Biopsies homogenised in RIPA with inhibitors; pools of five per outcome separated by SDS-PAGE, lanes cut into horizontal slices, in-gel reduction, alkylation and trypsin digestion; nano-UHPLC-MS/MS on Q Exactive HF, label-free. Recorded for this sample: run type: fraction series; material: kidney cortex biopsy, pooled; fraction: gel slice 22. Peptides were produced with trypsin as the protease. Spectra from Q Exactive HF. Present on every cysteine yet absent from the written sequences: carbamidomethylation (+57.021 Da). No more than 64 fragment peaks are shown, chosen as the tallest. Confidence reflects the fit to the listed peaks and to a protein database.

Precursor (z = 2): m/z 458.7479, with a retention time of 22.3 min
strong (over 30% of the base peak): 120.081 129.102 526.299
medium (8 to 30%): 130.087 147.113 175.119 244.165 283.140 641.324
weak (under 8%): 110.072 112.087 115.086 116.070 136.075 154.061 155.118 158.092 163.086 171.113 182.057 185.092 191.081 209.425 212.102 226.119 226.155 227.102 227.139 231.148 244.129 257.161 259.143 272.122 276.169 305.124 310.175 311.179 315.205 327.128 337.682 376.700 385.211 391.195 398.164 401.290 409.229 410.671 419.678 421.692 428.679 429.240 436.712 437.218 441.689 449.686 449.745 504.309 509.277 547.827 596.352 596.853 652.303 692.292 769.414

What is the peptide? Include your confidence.
FKDPNAPK
Est. probability: 99%
Also possible: n/a

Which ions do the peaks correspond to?
120.081	F immonium
129.102	y1-H2O
130.087	y1-NH3
147.113	y1
212.102	internal-PN
226.155	y2-H2O
227.139	y2-NH3
244.129	internal-KD
244.165	y2
259.143	b2-NH3
276.169	b2
283.140	internal-PNA
315.205	y3
327.128	internal-DPN
376.700	y7-NH3(2+)
385.211	y7(2+)
391.195	b3
398.164	internal-DPNA
429.240	y4
449.745	prec-H2O(2+)
509.277	y5-NH3
526.299	y5
641.324	y6
769.414	y7

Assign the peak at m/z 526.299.
Identity of m/z 526.299: y5 - the last 5 residues (PNAPK), charge 1+.

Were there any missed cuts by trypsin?
Yes, 1: after K2.

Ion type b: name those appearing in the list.
b2 and b3.

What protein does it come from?
High mobility group protein B1 (HMGB1, P09429), residues 89 to 96 (other genes whose proteins hold it: 2).